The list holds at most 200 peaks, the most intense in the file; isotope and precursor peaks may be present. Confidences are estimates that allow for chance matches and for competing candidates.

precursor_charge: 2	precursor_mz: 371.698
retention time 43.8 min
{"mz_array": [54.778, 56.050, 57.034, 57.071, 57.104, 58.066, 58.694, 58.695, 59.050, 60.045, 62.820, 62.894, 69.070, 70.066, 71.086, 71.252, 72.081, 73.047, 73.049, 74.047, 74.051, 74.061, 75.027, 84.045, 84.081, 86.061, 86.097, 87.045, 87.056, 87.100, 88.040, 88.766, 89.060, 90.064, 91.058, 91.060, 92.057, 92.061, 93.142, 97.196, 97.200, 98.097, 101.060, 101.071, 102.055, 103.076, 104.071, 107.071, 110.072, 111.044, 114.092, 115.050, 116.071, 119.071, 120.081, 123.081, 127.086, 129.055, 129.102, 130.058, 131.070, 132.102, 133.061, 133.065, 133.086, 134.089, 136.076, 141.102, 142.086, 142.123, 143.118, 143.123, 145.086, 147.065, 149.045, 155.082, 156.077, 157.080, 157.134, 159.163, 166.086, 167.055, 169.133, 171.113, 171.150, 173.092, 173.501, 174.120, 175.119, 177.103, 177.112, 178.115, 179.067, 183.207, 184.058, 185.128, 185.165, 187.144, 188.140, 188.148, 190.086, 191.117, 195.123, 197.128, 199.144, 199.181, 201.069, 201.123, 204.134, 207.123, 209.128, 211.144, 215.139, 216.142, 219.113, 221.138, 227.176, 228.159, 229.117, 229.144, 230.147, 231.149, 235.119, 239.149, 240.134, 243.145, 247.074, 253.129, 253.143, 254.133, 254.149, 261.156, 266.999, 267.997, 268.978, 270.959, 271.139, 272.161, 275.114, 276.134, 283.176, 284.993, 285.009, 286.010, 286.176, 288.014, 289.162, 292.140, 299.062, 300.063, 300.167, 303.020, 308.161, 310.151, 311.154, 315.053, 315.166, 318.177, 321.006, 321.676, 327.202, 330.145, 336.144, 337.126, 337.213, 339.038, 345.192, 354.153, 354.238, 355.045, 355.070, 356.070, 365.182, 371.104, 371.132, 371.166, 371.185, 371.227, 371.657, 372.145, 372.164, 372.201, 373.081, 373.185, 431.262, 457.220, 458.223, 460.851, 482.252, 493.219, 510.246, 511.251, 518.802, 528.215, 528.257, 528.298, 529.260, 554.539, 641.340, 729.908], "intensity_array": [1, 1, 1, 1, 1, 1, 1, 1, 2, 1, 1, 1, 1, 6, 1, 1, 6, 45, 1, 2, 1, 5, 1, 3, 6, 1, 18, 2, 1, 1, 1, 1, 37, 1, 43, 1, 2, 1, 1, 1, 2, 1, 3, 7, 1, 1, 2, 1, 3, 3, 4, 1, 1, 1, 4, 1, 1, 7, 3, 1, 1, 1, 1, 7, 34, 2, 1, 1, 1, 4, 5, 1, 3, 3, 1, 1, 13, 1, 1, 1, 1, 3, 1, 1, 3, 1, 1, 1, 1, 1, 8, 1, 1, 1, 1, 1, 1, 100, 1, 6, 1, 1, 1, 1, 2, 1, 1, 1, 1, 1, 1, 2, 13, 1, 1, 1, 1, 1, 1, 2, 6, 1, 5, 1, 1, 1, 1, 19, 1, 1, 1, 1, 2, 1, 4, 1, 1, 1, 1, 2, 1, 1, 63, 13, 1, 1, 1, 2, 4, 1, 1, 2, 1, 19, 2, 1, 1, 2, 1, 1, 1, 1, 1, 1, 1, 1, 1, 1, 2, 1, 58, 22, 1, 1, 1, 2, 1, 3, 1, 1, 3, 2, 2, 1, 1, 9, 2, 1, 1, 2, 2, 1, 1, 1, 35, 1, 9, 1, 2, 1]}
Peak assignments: y1 +H (156.077), y2 +P (253.129), y3 +G (310.151), y4 +F (457.220), y5 +A (528.257), y6 +I (641.340), b2 +TI (215.139), b3 +A (286.176), y2-H2O (235.119), y3-H2O (292.140), b2-H2O (197.128), a1 (74.061), a2 (187.144), internal-AFG (276.134), internal-AFGP (373.185), imm(P) (70.066), imm(L/I) (86.097), imm(H) (110.072), imm(F) (120.081), imm(L/I) isotope (87.100), y1 isotope (157.080), a2 isotope (188.148), b2 isotope (216.142), y2 isotope (254.133), y3 isotope (311.154), y4 isotope (458.223), y5 isotope (529.260)
Sequence: TIAFGPH
Confidence in the match: 99%
Mods: none; Molecular formula: C35H51N9O9; Bonds covered: 6 of 6; Species: Caenorhabditis elegans; Neutral mass: 741.381 Da; Cleavage: one end was not made by the enzyme; Residues whose order the peaks leave open: none

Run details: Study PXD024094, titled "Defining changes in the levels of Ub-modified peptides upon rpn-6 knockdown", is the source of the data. Organism of origin: Caenorhabditis elegans. Experimental condition: material: whole worms; genotype: wild type; time: day 5 of adulthood; extract: diGly (K-ε-GG) peptide enrichment; treatment: rpn-6 RNAi. Proteins were digested with trypsin. The instrument was Q Exactive HF, and the fragmentation method was HCD.